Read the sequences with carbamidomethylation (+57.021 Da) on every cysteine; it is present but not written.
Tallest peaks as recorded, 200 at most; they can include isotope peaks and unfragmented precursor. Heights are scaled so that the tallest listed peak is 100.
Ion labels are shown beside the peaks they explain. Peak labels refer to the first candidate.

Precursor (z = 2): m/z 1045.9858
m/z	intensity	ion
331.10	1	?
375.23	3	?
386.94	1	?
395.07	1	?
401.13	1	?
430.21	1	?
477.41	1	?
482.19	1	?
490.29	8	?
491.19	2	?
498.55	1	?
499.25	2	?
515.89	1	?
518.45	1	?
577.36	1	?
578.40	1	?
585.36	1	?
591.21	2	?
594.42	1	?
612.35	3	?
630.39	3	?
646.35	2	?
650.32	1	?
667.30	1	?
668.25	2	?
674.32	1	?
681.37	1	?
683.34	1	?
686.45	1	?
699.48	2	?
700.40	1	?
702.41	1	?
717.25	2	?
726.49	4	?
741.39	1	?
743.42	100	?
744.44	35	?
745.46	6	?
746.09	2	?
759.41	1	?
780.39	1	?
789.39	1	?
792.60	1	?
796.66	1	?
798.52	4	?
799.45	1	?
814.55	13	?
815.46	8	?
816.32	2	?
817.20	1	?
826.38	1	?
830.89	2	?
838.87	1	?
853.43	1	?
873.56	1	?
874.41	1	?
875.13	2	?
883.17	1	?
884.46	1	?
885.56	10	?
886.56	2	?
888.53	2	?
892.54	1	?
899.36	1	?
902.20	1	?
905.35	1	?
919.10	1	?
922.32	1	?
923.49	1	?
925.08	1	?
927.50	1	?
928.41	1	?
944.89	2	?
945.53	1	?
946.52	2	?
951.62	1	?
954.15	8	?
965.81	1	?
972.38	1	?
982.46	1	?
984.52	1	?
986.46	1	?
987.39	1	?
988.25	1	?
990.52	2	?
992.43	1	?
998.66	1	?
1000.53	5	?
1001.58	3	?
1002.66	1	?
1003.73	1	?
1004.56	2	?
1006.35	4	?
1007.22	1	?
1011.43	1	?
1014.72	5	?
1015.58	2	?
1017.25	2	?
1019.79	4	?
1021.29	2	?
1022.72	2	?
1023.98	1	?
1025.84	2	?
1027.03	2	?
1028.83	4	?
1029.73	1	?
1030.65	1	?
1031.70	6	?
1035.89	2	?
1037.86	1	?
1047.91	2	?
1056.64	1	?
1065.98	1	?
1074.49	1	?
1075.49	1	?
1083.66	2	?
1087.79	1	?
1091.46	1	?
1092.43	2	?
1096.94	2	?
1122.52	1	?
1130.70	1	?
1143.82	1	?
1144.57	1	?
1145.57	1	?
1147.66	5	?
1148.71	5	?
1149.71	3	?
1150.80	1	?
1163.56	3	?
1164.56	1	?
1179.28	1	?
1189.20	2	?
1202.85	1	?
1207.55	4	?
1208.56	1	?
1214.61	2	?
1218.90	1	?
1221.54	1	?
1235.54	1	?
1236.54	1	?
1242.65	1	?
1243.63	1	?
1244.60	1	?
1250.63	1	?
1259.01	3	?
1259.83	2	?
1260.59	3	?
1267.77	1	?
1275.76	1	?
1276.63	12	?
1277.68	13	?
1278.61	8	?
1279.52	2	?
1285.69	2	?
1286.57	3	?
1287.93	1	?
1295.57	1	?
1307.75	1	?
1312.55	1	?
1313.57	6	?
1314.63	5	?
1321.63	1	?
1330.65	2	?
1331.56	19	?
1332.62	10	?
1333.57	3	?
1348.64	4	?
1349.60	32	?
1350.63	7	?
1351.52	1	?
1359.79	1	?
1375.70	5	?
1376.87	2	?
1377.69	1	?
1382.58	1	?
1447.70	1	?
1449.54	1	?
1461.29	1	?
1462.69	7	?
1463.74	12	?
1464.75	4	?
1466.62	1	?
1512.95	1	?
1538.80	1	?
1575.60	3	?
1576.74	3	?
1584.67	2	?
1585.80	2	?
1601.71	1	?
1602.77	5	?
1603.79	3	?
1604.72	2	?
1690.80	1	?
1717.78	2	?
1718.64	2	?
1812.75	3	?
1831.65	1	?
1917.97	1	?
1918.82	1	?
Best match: no peptide assigned
Observed mass: 2089.957 Da

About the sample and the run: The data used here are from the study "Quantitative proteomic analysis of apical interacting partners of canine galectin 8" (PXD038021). Taxonomy: Canis lupus familiaris. Recorded for this sample: treatment: GST-galectin 8 pull-down; extract: apical biotinylation and two-step affinity purification. Digestion protease: trypsin. Instrument: LTQ Orbitrap Elite, CID. MS2 resolution: low (0.5 m/z tolerance).